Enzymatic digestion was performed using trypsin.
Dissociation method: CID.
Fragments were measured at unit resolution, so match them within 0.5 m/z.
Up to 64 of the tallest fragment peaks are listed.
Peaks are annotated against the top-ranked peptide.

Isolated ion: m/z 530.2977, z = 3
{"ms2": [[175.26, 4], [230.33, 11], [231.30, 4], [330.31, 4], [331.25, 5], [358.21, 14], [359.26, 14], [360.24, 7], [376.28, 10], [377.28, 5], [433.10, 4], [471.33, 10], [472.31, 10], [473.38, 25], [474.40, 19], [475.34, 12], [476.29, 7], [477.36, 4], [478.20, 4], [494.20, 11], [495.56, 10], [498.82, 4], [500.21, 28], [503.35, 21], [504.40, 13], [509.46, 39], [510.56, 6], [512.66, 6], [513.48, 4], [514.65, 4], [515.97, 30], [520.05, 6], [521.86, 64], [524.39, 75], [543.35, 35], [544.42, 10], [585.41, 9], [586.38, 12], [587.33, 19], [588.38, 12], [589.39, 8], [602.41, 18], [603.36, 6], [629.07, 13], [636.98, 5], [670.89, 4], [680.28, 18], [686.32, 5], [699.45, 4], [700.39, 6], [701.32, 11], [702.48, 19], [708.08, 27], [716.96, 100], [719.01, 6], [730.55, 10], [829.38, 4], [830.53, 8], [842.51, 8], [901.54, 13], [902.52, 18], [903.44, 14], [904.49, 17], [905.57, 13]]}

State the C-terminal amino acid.
R, arginine.

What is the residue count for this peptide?
12 amino acid residues.

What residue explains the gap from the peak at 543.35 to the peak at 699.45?
That is a gap of 156.10, so it matches arginine (R) (residue mass 156.10).

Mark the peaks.
543.35: y5
708.08: b11^2
503.35: b3
702.48: a5
602.41: b4
629.07: b9^2
494.20: y8^2
544.42: y5 isotope
376.28: a2
730.55: b5
603.36: b4 isotope
636.98: y11^2
699.45: y6
175.26: y1

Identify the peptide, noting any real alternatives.
[+229.1629]-SSVVQC[+57.0215]RPLTGR, secure

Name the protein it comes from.
Pseudouridylate synthase RPUSD2 (Rpusd2, Q149F1), residues 370 to 381.